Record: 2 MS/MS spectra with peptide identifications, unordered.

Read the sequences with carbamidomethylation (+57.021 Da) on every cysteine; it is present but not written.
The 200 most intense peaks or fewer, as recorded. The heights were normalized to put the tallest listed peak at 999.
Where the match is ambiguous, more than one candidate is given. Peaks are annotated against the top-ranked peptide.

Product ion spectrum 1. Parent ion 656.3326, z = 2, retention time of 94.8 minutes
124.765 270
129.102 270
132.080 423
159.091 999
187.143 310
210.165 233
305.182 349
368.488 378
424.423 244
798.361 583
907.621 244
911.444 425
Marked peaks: y3 = 305.182; y7 = 798.361; y8 = 911.444; y1-H2O = 129.102; a2 = 187.143; immonium W = 159.091
Peptide call: ITWLYDNTTGK
Assignment confidence: good, 90%
Share of listed intensity explained: 62% | Observed mass: 1310.651 Da

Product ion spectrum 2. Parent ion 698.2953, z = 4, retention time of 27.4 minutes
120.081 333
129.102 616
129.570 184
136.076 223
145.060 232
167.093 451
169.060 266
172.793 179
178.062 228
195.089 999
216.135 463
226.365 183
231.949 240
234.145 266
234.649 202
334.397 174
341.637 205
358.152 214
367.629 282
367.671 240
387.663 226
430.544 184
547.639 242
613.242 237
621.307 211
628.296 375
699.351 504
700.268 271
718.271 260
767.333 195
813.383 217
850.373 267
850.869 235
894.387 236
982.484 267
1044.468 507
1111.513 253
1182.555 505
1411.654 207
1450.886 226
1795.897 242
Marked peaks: y2 = 234.145; y6 = 628.296; y8 = 813.383; y11 = 1044.468; y17++ = 850.373; b2 = 195.089; b3 = 358.152; b7 = 718.271; y1-H2O = 129.102; y2-H2O = 216.135; b6-H2O = 613.242; b7-H2O = 700.268; a2 = 167.093; internal SG = 145.060; immonium F = 120.081; immonium Y = 136.076; y17++ M+1 = 850.869
Peptide call: GHYESGSGQTSGFGQHESGSGQSSGYSK
Assignment confidence: good, 90%
Share of listed intensity explained: 51% | Observed mass: 2789.152 Da

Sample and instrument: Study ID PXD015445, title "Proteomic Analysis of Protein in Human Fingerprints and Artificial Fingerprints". Source species: Homo sapiens. The study develops artificial fingerprints made of a commercial sebaceous/eccrine mixture, extracted DNA and epidermal skin material from volunteers. It compares their protein content with human latent fingerprints deposited on glass and chrome metal surfaces using LC-MS/MS proteomics. Protease: trypsin. Fragmentation was carried out by HCD, with Q Exactive as the instrument.